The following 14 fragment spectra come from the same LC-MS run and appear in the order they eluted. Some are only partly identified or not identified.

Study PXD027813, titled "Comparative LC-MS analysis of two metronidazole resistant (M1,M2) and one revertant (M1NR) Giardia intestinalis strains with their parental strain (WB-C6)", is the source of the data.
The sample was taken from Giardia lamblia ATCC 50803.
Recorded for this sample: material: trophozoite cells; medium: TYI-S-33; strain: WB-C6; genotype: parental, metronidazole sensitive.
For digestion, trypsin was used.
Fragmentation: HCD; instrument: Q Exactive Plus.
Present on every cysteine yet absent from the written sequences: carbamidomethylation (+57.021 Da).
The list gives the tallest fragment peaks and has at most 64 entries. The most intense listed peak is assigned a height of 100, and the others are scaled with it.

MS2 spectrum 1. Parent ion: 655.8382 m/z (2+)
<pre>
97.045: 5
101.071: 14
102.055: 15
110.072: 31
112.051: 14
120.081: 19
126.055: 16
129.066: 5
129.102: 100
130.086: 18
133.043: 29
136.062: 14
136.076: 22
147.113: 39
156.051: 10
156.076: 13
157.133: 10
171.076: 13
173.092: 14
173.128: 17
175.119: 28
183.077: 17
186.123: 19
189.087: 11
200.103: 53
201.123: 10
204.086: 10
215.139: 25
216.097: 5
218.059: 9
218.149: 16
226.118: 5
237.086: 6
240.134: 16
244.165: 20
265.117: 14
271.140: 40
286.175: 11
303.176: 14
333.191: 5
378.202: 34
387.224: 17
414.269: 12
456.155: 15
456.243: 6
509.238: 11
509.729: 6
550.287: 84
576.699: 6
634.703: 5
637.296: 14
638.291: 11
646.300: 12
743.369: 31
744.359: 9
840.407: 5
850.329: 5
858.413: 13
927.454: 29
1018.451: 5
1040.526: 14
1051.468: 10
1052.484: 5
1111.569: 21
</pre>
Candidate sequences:
1) AQALSAENHELK - fairly high
Share of listed intensity explained: 36%
Protein's organism: Giardia intestinalis
Annotated peaks:
  101.07 immonium Q
  102.06 immonium E
  110.07 immonium H
  129.10 y1-H2O+
  130.09 y1-NH3+
  147.11 y1+
  183.08 b2-NH3+
  200.10 b2+
  271.14 b3+
  840.41 y7+
  927.45 y8+
  1040.53 y9+
  1051.47 b10+
  1111.57 y10+

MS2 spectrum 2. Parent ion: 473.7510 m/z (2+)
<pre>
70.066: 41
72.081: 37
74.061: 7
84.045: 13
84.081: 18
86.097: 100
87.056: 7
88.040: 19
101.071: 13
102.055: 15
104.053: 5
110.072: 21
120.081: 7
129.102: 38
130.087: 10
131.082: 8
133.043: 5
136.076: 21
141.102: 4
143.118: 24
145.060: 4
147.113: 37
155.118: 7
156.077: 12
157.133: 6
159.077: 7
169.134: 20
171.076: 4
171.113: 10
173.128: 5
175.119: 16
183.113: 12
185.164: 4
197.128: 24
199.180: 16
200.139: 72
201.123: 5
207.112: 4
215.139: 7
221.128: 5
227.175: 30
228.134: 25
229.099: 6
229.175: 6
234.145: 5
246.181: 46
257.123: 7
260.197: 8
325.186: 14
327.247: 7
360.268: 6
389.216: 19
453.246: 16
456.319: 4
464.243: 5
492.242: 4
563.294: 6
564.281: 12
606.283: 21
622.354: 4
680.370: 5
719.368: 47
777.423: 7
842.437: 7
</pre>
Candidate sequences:
1) NIINTSER - medium
Annotated peaks:
  74.06 immonium T
  84.05 immonium E-H2O
  86.10 immonium L/I
  87.06 a1+
  102.06 immonium E
  175.12 y1+
  200.14 a2+
  228.13 b2+
  492.24 y4+
  606.28 y5+
  719.37 y6+

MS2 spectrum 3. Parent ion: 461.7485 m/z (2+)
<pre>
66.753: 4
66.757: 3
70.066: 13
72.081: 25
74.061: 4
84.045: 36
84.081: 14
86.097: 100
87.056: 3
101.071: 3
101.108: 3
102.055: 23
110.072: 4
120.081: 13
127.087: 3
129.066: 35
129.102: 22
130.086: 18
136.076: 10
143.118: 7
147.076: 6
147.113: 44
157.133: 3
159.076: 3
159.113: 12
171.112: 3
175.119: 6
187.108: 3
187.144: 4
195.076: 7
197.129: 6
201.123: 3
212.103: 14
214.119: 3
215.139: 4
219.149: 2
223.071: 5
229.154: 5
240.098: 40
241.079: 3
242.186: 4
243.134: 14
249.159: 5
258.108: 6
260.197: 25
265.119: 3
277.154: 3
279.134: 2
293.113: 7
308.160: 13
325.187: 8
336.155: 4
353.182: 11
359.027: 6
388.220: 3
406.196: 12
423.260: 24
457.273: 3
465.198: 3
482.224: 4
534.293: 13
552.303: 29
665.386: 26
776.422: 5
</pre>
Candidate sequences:
1) EQIEYLK - fairly high
Share of listed intensity explained: 68%
Protein's organism: Giardia intestinalis
Annotated peaks:
  84.05 immonium E-H2O
  84.08 immonium K-NH3
  86.10 immonium L/I
  101.07 immonium Q
  101.11 immonium K
  102.06 a1+
  129.10 y1-H2O+
  130.09 y1-NH3+
  136.08 immonium Y
  147.11 y1+
  215.14 internal IE-CO
  240.10 b2-H2O+
  241.08 b2-NH3+
  242.19 y2-H2O+
  243.13 internal IE
  249.16 internal YL-CO
  258.11 b2+
  260.20 y2+
  265.12 internal EY-CO
  277.15 internal YL
  293.11 internal EY
  353.18 b3-H2O+
  388.22 y6-H2O++
  406.20 internal IEY
  423.26 y3+
  482.22 b4-H2O+
  534.29 y4-H2O+
  552.30 y4+
  665.39 y5+
  776.42 y6-NH3+

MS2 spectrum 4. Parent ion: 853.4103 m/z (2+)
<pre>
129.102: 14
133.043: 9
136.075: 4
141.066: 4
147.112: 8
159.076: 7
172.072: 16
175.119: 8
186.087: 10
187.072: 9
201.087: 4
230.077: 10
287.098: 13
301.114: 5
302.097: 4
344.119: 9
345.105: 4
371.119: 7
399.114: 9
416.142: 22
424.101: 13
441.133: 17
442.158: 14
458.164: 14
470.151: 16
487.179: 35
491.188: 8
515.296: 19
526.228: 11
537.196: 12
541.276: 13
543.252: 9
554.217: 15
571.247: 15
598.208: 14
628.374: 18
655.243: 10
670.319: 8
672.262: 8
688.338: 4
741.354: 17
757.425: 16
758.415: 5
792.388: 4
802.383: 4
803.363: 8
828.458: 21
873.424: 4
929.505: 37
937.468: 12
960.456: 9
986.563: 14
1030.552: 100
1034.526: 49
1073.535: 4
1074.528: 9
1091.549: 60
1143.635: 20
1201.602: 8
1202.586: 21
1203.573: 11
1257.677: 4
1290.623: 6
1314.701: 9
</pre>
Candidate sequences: not identified

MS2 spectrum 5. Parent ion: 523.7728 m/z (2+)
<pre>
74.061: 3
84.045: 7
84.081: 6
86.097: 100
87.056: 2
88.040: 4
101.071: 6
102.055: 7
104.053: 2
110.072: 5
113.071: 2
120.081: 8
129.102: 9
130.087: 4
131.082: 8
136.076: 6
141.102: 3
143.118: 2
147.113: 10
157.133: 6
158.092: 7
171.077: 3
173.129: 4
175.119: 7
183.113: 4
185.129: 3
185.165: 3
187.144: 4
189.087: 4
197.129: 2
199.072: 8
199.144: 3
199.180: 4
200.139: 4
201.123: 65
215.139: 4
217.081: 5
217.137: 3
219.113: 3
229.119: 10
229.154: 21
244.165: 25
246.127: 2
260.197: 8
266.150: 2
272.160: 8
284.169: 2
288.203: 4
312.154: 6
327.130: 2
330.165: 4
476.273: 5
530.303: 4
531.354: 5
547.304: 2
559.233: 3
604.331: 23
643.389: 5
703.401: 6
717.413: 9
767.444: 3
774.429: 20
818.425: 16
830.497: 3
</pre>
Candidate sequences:
1) DLDGDTGLIK - very low
2) DIDGDTGLIK - very low
I/L variants: identical fragment masses.
Annotated peaks (top candidate):
  74.06 immonium T
  84.08 immonium K-NH3
  86.10 immonium L/I
  88.04 a1+
  129.10 y1-H2O+
  130.09 y1-NH3+
  147.11 y1+
  201.12 a2+
  229.12 b2+
  260.20 y2+
  272.16 internal TGL
  531.35 y5+
  703.40 y7+
  818.43 y8+
Probable co-eluting peptide: ESLLGASELK (2+, m/z 523.79): b2+ 217.08, b3+ 330.17, y4+ 476.27, y6+ 604.33, y7+ 717.41, y8+ 830.50

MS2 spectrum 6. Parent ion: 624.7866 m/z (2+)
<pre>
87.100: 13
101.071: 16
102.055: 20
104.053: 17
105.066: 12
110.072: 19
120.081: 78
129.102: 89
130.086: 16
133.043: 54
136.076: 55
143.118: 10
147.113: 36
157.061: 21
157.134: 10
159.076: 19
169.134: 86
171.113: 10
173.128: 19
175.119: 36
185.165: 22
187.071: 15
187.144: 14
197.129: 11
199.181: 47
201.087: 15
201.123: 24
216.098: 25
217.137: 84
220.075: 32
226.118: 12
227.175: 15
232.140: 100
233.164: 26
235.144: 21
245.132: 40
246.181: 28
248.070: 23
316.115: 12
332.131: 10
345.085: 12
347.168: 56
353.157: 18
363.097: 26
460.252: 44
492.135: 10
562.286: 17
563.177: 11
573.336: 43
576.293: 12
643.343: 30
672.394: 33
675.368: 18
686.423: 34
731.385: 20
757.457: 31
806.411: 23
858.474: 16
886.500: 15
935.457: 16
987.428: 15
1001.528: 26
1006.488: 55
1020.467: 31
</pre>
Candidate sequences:
1) QVMDEWIDGR - low
Annotated peaks:
  101.07 a1+
  102.06 immonium E
  104.05 immonium M
  175.12 y1+
  232.14 y2+
  347.17 y3+
  460.25 y4+

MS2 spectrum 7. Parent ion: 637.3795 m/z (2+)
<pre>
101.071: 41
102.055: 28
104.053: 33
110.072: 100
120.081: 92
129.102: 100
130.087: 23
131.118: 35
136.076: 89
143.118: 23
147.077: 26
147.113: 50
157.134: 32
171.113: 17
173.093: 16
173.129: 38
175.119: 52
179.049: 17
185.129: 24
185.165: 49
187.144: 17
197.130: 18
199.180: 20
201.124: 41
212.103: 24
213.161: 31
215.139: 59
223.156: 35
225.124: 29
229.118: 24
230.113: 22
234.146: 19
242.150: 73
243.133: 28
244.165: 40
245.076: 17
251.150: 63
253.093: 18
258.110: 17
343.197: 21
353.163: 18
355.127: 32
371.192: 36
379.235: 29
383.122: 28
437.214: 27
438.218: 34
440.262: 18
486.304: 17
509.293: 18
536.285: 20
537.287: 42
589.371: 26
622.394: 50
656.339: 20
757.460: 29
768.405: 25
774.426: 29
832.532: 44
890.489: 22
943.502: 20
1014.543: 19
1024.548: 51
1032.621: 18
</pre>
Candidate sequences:
1) LQEAPLPPAIPK - fairly high
Share of listed intensity explained: 25%
Protein's organism: Giardia intestinalis
Annotated peaks:
  101.07 immonium Q
  102.06 immonium E
  129.10 y1-H2O+
  130.09 y1-NH3+
  147.11 y1+
  225.12 b2-NH3+
  242.15 b2+
  244.17 y2+
  343.20 a3+
  371.19 b3+
  622.39 y6+
  832.53 y8+
  1032.62 y10+

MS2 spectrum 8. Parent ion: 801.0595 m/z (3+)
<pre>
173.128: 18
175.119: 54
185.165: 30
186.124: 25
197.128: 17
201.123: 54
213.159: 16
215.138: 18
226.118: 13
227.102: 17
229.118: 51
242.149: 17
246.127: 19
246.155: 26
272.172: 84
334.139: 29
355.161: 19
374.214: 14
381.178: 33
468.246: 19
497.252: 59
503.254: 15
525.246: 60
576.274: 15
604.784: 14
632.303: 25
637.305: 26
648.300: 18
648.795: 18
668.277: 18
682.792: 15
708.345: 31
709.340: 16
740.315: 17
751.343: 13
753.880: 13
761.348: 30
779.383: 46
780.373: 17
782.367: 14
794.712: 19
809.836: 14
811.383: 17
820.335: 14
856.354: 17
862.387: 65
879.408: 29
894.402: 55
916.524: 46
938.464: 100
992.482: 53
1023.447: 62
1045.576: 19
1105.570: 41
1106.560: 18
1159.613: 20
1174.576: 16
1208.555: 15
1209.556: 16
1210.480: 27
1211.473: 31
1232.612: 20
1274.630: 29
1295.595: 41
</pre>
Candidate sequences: none found

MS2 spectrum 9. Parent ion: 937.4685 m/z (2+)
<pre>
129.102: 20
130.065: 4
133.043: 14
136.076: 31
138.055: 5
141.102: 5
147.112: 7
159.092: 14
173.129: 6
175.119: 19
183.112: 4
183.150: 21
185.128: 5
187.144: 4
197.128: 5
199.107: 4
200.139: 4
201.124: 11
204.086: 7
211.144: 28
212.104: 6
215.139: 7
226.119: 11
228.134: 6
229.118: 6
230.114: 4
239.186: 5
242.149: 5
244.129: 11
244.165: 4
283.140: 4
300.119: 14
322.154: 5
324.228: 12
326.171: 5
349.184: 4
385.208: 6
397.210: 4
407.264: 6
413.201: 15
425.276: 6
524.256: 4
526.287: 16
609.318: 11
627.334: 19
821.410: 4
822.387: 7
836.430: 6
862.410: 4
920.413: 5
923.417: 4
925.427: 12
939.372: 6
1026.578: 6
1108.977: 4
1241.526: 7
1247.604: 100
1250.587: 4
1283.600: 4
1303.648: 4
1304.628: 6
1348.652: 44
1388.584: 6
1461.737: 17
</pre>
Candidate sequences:
1) SDPLLTPSQIACLESSR - high
Share of listed intensity explained: 57%
Protein's organism: Giardia intestinalis
Annotated peaks:
  133.04 immonium C(cam)
  175.12 y1+
  183.15 internal PL-CO
  185.13 internal IA
  187.14 internal LT-CO
  197.13 internal LT-H2O
  199.11 internal TP
  211.14 internal PL
  215.14 internal LT
  242.15 internal QI
  300.12 b3+
  324.23 internal PLL
  326.17 internal DPL
  349.18 y3+
  385.21 a4+
  413.20 b4+
  425.28 internal PLLT
  526.29 b5+
  609.32 b6-H2O+
  627.33 b6+
  1247.60 y11+
  1348.65 y12+
  1461.74 y13+

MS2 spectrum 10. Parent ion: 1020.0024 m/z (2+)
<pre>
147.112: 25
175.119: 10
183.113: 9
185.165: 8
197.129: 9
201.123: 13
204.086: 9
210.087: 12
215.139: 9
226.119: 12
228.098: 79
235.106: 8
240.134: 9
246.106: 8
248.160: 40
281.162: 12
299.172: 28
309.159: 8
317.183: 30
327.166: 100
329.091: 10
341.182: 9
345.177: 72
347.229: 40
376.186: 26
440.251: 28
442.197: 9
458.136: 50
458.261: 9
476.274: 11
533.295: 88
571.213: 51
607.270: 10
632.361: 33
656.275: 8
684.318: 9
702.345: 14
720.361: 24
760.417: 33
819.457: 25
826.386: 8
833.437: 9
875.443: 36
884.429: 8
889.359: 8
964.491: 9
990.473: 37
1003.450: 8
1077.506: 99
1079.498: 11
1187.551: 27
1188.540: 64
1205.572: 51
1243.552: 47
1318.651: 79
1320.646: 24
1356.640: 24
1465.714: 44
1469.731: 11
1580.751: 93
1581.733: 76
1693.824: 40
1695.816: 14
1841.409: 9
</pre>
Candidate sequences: unidentified

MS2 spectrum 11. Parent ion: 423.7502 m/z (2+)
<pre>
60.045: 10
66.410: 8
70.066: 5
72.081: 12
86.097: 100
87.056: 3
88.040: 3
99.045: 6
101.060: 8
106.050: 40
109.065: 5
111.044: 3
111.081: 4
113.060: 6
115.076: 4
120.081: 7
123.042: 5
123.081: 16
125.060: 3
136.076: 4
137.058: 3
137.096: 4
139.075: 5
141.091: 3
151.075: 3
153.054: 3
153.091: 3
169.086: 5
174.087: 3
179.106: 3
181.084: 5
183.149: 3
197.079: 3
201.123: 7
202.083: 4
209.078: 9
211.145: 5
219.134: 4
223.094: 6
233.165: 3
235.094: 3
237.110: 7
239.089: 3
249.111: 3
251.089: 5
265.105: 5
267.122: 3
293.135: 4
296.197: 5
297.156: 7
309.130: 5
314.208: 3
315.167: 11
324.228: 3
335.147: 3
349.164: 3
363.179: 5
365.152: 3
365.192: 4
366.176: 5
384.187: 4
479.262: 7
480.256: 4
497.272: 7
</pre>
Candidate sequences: none found

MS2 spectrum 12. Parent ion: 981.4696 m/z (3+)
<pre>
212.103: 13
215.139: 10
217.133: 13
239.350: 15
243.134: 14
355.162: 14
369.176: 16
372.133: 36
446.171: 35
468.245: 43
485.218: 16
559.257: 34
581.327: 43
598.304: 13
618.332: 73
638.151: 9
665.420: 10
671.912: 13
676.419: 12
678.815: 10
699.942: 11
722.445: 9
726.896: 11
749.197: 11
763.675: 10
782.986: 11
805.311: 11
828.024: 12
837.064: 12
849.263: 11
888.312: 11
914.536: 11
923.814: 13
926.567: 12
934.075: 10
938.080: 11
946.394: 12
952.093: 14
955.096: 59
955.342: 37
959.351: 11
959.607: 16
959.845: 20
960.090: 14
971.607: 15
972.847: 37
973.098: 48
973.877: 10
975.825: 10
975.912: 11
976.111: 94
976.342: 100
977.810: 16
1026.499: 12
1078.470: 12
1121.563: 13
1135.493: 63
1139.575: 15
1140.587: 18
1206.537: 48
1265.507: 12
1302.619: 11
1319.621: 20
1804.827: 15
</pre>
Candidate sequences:
1) DGICIPVGDVIPNCILAGDETDPTCIK - fairly high
Share of listed intensity explained: 34%
Protein's organism: Giardia intestinalis
Annotated peaks:
  369.18 internal PVGD
  372.13 internal PNC
  446.17 b4+
  468.25 internal PVGDV
  485.22 internal IPNC
  559.26 b5+
  598.30 internal PNCIL
  618.33 y5+
  1026.50 b10+
  1078.47 y9+
  1121.56 b11-H2O+
  1135.49 y10+
  1139.58 b11+
  1140.59 b11+ M+1
  1206.54 y11+
  1319.62 y12+

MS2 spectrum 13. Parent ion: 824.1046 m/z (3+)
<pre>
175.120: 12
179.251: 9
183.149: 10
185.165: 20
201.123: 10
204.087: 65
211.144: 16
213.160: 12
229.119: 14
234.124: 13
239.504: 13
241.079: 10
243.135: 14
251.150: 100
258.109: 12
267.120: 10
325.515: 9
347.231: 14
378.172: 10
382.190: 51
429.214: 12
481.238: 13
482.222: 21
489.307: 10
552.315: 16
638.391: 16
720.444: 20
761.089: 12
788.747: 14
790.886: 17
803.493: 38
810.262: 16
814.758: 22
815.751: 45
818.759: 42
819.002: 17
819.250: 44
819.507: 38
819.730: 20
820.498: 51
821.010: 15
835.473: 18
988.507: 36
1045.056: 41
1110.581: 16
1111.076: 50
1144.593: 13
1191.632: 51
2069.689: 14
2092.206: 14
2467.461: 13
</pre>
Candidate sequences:
1) LHMLGILDEEKDQLDYVLGLR - fairly high
Share of listed intensity explained: 29%
Protein's organism: Giardia intestinalis
Annotated peaks:
  175.12 y1+
  251.15 b2+
  382.19 b3+
  720.44 y6+
  835.47 y7+
  988.51 y17++
  1045.06 y18++
  1110.58 y19++
  1191.63 y10+

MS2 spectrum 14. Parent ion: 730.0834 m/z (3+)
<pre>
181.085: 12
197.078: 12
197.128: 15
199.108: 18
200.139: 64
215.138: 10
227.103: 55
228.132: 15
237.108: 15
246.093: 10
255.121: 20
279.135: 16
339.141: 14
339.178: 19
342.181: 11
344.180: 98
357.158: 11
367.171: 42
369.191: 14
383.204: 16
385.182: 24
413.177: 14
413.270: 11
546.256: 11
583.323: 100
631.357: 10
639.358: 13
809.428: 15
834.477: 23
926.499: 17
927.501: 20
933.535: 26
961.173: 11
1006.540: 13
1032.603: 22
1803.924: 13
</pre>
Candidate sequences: not identified